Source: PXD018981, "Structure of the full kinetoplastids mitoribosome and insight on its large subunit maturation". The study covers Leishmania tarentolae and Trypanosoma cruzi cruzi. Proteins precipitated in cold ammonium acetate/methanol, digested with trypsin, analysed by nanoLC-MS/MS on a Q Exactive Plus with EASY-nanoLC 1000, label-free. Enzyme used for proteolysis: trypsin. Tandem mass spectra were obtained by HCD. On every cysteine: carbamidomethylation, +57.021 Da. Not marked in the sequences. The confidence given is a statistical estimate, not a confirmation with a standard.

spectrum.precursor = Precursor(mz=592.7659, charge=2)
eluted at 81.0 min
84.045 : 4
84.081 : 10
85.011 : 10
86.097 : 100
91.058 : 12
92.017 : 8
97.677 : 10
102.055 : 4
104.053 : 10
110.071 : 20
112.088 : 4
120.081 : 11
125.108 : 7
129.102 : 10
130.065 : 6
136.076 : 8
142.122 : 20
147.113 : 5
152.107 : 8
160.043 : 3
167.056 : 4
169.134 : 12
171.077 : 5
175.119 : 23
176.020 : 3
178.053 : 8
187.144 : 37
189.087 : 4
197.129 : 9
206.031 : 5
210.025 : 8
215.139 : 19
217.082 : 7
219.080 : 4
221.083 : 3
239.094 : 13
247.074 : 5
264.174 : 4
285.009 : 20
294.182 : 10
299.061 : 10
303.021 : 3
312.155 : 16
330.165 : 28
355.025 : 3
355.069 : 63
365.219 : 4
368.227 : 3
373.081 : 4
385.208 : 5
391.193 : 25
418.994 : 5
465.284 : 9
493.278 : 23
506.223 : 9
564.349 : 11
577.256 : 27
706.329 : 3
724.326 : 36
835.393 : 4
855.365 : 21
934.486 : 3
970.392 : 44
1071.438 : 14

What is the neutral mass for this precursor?
1183.517 Da [(m/z − 1.00728) × 2].

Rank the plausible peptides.
* LTDMFADSER, 0.99

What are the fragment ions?
84.045 immonium E-H2O; 86.097 immonium L/I; 102.055 immonium E; 104.053 immonium M; 112.088 immonium R-NH3; 120.081 immonium F; 175.119 y1; 187.144 a2; 189.087 internal TD-CO; 197.129 b2-H2O; 215.139 b2; 217.082 internal TD; 219.080 internal DM-CO; 247.074 internal DM; 312.155 b3-H2O; 330.165 b3; 391.193 y3; 506.223 y4; 577.256 y5; 724.326 y6; 855.365 y7; 970.392 y8; 1071.438 y9

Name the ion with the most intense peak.
The peak at m/z 86.097 is the ion immonium L/I, which here means the immonium ion of leucine or isoleucine.